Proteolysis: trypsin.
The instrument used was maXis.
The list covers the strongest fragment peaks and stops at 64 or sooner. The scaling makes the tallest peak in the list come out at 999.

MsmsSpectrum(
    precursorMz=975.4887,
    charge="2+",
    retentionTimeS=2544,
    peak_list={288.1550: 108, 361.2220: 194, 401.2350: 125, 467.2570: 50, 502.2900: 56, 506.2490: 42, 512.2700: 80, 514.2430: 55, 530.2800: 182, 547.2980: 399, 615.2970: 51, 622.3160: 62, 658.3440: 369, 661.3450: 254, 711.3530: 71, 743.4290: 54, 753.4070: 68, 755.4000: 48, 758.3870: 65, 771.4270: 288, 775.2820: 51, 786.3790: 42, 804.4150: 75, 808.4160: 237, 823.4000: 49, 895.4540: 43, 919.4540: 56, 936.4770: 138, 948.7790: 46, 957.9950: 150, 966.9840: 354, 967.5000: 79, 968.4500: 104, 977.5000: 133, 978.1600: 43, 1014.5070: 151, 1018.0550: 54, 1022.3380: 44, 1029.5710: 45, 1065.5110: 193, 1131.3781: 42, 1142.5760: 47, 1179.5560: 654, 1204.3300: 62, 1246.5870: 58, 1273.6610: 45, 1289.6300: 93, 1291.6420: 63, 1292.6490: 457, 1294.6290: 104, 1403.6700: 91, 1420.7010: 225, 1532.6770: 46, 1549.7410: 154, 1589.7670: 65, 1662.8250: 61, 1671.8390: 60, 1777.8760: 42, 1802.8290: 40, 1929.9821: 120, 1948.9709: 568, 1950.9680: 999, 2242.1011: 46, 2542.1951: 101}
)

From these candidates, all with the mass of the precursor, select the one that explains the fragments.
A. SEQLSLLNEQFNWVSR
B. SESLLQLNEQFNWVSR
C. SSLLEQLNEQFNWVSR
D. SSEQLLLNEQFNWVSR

Answer C: SSLLEQLNEQFNWVSR.

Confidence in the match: 99%
Marked peaks: [(288.1550, "b3"), (361.2220, "y3"), (401.2350, "b4"), (502.2900, "a5"), (512.2700, "b5-H2O"), (530.2800, "b5"), (547.2980, "y4"), (658.3440, "b6"), (661.3450, "y5"), (743.4290, "a7"), (753.4070, "b7-H2O"), (771.4270, "b7"), (808.4160, "y6"), (823.4000, "y13-NH3++"), (919.4540, "y7-NH3"), (936.4770, "y7"), (966.9840, "precursor-NH3++"), (1014.5070, "b9"), (1065.5110, "y8"), (1142.5760, "b10"), (1179.5560, "y9"), (1289.6300, "b11"), (1292.6490, "y10"), (1403.6700, "b12"), (1420.7010, "y11"), (1549.7410, "y12"), (1589.7670, "b13"), (1662.8250, "y13")]